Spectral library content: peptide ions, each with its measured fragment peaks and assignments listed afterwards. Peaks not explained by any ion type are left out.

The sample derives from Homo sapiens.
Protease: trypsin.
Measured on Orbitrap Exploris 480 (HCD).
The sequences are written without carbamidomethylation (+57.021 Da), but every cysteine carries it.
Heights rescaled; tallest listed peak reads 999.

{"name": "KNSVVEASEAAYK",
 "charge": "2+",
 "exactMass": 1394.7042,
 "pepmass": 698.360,
 "mz": [1267.618,1249.608,1153.575,1086.544,1069.524,1066.544,1015.505,967.474,944.470,868.406,739.363,728.394,689.850,689.356,668.325,657.361,581.295,528.316,500.322,452.251,429.248,412.224,411.238,401.254,381.214,330.178,313.150,310.177,301.152,283.140,243.146,226.119,202.083,147.113],
 "i": [663,146,627,351,98,262,152,999,129,659,375,86,388,170,240,79,86,117,69,272,131,96,79,113,237,105,80,501,123,74,302,258,71,441],
 "label": ["y12","b12","y11","b11","b11-NH3","y10","b10","y9","b9","y8","y7","b7","precursor-NH3(2+)","precursor-H2O(2+)","y6","b6","y5","b5","a5","y4","b4","b4-NH3","b4-H2O","a4","y3","b3","b3-NH3","y2","int NSV","int NSV-H2O","b2","b2-NH3","int NS","y1"]}
Reliability: very high